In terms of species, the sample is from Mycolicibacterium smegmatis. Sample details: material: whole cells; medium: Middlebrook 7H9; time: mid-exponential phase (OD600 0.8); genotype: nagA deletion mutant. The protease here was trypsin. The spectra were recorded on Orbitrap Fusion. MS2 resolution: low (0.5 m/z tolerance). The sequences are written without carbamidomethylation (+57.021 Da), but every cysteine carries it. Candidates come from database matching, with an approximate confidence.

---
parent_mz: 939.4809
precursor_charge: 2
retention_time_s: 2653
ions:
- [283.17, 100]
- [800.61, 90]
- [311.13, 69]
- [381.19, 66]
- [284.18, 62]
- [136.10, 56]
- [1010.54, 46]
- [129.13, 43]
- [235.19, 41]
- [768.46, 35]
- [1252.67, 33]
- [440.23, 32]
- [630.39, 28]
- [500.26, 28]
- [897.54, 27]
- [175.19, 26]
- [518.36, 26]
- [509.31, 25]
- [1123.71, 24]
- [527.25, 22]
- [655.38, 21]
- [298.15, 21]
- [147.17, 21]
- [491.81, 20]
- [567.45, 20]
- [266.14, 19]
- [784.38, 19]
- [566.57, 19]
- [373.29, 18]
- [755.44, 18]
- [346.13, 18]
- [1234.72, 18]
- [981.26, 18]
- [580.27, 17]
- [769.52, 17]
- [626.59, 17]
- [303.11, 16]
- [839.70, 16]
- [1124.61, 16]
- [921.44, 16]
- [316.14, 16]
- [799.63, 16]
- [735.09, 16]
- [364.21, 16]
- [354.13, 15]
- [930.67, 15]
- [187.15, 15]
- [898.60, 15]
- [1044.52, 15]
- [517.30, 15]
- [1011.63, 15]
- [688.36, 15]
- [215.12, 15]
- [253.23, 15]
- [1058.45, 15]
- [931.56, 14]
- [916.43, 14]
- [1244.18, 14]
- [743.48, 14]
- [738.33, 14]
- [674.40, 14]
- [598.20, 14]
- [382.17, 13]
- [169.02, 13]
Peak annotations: 147.17 (y1+ +K); 381.19 (y3+ +PH); 518.36 (y4+ +H); 655.38 (y5+ +H); 768.46 (y6+ +L); 897.54 (y7+ +E); 1010.54 (y8+ +I); 1123.71 (y9+ +I); 1252.67 (y10+ +E); 311.13 (b2+ +YF); 440.23 (b3+ +E); 527.25 (b4+ +S); 755.44 (b6+ +VE); 129.13 (y1-H2O+); 266.14 (y2-H2O+); 364.21 (y3-NH3+); 500.26 (y4-H2O+); 1234.72 (y10-H2O+); 509.31 (b4-H2O+); 283.17 (a2+); 930.67 (prec-H2O++); 382.17 (y3+ isotope); 769.52 (y6+ isotope); 898.60 (y7+ isotope); 1011.63 (y8+ isotope); 1124.61 (y9+ isotope)
Leading candidate: YFESVEIIELHHPHK (0.99)
PTMs: none | Elemental formula: C88H128N22O24 | Mass error: +0.0 ppm | Share of listed intensity explained: 49% | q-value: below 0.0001 | Source protein: 4-hydroxy-tetrahydrodipicolinate reductase (dapB, A0QVR3) | Position in protein: 122-136 | Measured neutral mass: 1876.947 Da | Residues the ladder does not order: Y1-F2, P13-H14